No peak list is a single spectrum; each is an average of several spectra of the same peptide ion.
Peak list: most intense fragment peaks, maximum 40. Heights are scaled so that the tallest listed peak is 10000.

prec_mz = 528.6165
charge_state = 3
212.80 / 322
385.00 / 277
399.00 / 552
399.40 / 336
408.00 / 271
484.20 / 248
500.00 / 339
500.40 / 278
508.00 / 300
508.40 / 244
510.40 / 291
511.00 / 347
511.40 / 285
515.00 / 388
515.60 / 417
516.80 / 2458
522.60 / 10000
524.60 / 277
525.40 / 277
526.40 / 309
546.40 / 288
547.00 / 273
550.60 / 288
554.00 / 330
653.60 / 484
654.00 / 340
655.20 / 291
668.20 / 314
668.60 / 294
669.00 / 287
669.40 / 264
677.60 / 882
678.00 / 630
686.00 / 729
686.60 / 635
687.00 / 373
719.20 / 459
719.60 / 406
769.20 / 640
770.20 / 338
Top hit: VLISATTENTYLMK (99%)
PTMs: none
Formula: C70H118N16O23S
Theoretical neutral mass: 1582.8276 Da
Bonds covered: 5 of 13
Peak identities:
mz,ion
212.80,b2
484.20,b5
500.00,y8^2+
522.60,parent-18^3+
550.60,y9^2+
554.00,y4
677.60,y12-17^2+ or y12-18^2+
769.20,y6
770.20,y6 13C

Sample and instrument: In terms of species, the sample is from Danio rerio. Ion dissociation was performed by CID. Fragment m/z values are accurate only to about 0.5.